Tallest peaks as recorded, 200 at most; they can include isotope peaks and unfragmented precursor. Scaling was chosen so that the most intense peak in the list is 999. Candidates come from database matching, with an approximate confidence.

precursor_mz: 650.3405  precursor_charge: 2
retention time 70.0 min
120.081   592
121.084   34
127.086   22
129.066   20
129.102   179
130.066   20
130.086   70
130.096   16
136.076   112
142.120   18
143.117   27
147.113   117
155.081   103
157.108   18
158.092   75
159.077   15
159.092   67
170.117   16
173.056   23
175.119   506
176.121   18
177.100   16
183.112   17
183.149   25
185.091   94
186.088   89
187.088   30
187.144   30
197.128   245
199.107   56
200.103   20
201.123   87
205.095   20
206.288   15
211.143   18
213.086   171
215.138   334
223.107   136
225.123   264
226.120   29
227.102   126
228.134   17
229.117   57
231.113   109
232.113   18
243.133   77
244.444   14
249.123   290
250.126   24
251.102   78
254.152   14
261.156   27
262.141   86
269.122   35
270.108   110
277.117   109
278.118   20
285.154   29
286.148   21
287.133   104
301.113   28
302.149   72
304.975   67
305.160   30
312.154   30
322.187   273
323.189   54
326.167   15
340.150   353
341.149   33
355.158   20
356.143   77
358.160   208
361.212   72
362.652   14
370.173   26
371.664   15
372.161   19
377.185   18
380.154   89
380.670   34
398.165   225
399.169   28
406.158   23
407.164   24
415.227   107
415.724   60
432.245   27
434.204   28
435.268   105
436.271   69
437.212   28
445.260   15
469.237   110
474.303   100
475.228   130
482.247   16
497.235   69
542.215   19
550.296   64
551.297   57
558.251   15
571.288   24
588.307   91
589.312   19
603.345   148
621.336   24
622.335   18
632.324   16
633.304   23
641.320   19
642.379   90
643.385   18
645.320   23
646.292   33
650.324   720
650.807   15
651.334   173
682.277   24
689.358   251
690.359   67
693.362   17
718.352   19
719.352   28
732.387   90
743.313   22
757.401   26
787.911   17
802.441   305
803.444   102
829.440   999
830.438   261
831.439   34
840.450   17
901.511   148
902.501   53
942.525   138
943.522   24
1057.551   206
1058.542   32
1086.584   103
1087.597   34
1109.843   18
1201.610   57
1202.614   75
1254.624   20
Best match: ELDLPEELVSR
Match probability: 99%
Other contenders: none close
Modifications: none; Formula: C56H94N14O21; Calculated monoisotopic mass: 1298.6718 Da; Matched intensity: 32%; Bonds covered: 7 of 10; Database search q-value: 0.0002; From protein: GMP synthase [glutamine-hydrolyzing] (Gmps, Q3THK7); Neutral mass: 1298.666 Da; Residues whose order the peaks leave open: E1-L2, L8-S10
Marked peaks: [(157.108, "y1-H2O"), (158.092, "y1-NH3"), (175.119, "y1"), (176.121, "y1+i"), (215.138, "a2"), (225.123, "b2-H2O"), (243.133, "b2"), (340.150, "b3-H2O"), (356.143, "int(PEE)"), (358.160, "b3"), (415.227, "y7²⁺"), (474.303, "y4"), (603.345, "y5"), (732.387, "y6"), (829.440, "y7"), (830.438, "y7+i"), (831.439, "y7+2i"), (942.525, "y8"), (943.522, "y8+i"), (1057.551, "y9")]

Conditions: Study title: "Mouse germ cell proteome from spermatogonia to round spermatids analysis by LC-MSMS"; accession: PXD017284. This one is from Mus musculus. The sample: material: male germ cells; time: round spermatids; fraction: fraction 1. Proteins were proteolysed with trypsin. Mass spectrometer: Q Exactive HF. Fragmentation method: HCD.